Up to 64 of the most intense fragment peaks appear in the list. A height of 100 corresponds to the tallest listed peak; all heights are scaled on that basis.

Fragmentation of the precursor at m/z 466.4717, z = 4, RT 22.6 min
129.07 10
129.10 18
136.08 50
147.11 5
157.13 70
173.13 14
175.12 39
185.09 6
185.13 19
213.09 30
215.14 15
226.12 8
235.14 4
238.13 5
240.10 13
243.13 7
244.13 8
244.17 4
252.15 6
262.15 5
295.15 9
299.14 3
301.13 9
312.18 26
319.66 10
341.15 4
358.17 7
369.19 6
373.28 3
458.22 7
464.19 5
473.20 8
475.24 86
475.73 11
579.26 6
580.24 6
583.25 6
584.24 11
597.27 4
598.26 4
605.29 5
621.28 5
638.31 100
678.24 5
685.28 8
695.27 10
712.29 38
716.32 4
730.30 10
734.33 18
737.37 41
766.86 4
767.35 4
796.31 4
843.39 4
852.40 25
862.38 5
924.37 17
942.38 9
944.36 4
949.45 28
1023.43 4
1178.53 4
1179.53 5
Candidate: ALEQDKNDPDVYYHR (prob. 99%)
Mods: none | Formula: C81H119N23O28 | Mass error: -1.0 ppm | Share of listed intensity explained: 68% | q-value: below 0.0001 | Protein match: Uncharacterized protein (FUG_LOCUS179095, A0A2H3GNQ7) | Position in protein: 392-406 | Organism: Gibberella zeae | Neutral mass: 1861.858 Da | Order not fixed by the main ion series: A1-L2, E3-K6, N7-D8
Peak labels:
129.07 10 ?
129.10 18 ?
136.08 50 immonium Y
147.11 5 ?
157.13 70 a2+
173.13 14 ?
175.12 39 y1+
185.09 6 internal DP-CO
185.13 19 b2+
213.09 30 internal DP
215.14 15 internal LE-CO
226.12 8 ?
235.14 4 ?
238.13 5 y3++
240.10 13 ?
243.13 7 internal LE
244.13 8 internal DK
244.17 4 ?
252.15 6 ?
262.15 5 ?
295.15 9 y2-NH3+
299.14 3 ?
301.13 9 internal YH
312.18 26 y2+
319.66 10 y4++
341.15 4 ?
358.17 7 internal DKN
369.19 6 y5++
373.28 3 ?
458.22 7 y3-NH3+
464.19 5 internal YYH
473.20 8 internal DKND
475.24 86 y3+
475.73 11 ?
579.26 6 ?
580.24 6 ?
583.25 6 ?
584.24 11 ?
597.27 4 ?
598.26 4 ?
605.29 5 ?
621.28 5 y4-NH3+
638.31 100 y4+
678.24 5 ?
685.28 8 ?
695.27 10 ?
712.29 38 ?
716.32 4 ?
730.30 10 ?
734.33 18 ?
737.37 41 y5+
766.86 4 ?
767.35 4 b13-H2O++
796.31 4 ?
843.39 4 ?
852.40 25 y6+
862.38 5 ?
924.37 17 ?
942.38 9 ?
944.36 4 ?
949.45 28 y7+
1023.43 4 ?
1178.53 4 y9+
1179.53 5 y9+ isotope

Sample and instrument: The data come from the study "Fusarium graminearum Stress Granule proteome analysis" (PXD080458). The specimen is from Fusarium graminearum. Recorded for this sample: extract: stress granule-enriched fraction. Enzyme: trypsin. The spectra were recorded on Q Exactive.